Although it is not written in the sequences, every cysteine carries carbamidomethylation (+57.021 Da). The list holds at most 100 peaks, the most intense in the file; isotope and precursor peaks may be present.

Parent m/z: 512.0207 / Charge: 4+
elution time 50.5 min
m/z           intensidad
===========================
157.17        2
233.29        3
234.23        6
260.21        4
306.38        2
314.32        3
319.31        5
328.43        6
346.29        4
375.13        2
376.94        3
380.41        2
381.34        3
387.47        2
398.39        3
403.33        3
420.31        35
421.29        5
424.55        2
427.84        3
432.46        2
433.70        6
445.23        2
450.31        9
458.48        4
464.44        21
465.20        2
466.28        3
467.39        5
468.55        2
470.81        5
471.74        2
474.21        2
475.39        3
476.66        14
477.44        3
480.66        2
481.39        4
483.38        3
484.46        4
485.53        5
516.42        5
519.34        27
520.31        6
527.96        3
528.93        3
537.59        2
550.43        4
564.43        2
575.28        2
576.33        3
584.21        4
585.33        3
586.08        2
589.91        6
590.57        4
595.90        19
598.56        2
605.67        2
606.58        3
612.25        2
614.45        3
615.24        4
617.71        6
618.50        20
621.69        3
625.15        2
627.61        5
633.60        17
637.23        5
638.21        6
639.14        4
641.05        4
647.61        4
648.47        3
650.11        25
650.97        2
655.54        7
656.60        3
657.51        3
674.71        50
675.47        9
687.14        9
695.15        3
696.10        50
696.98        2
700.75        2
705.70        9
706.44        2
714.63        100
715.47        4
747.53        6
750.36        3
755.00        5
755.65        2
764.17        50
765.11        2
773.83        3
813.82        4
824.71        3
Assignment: FIHTK(+27.99)PNRFEEVVWSK
Estimated probability: 75%
Other possibilities: FIHT(+27.99)KPNRFEEVVWSK (10%); other (15%)
The doubt is over which residue is modified.
Fragment assignments (top candidate):
234.23: y2
420.31: y3
519.34: y4
618.50: y5
747.53: y6
696.10: y11²⁺
464.44: y11³⁺
595.90: y14³⁺
633.60: y15³⁺
398.39: b3
655.54: b5
650.11: b10²⁺
714.63: b11²⁺
476.66: b11³⁺
764.17: b12²⁺
687.14: y11-H2O²⁺
705.70: b11-H2O²⁺
233.29: a2
421.29: y3 M+1
520.31: y4 M+1
656.60: b5 M+1

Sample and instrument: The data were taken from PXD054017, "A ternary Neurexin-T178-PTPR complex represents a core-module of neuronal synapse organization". Organisms in this study: Mus musculus and Rattus norvegicus. The sample: material: brain membrane fraction; treatment: affinity purification with anti-NLGN2; method: Orbitrap Elite, CID top10. Digestion was done with trypsin. MS2 resolution: low (0.5 m/z tolerance).